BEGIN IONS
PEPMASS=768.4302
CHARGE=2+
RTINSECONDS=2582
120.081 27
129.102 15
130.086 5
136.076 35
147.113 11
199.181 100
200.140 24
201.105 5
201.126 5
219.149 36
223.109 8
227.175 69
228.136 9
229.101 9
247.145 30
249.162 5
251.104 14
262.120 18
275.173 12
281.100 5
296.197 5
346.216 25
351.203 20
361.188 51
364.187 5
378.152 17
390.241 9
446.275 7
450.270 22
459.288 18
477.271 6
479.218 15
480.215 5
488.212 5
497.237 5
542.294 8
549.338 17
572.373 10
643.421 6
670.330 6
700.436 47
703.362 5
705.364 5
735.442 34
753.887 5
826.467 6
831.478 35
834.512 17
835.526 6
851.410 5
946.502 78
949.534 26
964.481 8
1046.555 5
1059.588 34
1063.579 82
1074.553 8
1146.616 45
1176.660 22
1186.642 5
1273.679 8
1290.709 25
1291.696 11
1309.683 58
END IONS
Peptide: IIYSLDMGALIAGAK
Confidence in the match: very high
Theoretical neutral mass: 1534.8429 Da | Backbone bonds with an ion: 11 of 14 | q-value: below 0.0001 | Protein: Chaperone protein ClpB (clpB, F0R9X4)
Fragment annotation: 199.181 [a2]; 946.502 [y10]; 227.175 [b2]; 1309.683 [y13]; 700.436 [y8]; 1146.616 [y12]; 136.076 [immonium Y]; 831.478 [y9]; 1059.588 [y11]; 200.140 [y2-H2O]; 459.288 [y5]; 129.102 [y1-H2O]; 479.218 [YSLD internal]; 251.104 [YS internal]; 275.173 [y3]; 147.113 [y1]; 572.373 [y6]; 390.241 [b3]; 223.109 [YS-CO internal]; 964.481 [b9]; 643.421 [y7]; 477.271 [b4]; 364.187 [IYS internal]; 201.126 [y2-NH3]; 130.086 [y1-NH3]

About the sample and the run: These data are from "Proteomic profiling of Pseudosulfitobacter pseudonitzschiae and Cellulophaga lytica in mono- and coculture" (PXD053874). Organisms in this study: Cellulophaga lytica and Pseudosulfitobacter pseudonitzschiae. Sample conditions: material: cells from agar colonies; medium: RMAR agar (1.2% agar). Proteins were cut into peptides with trypsin. Instrument and fragmentation method: Orbitrap Exploris 480, HCD.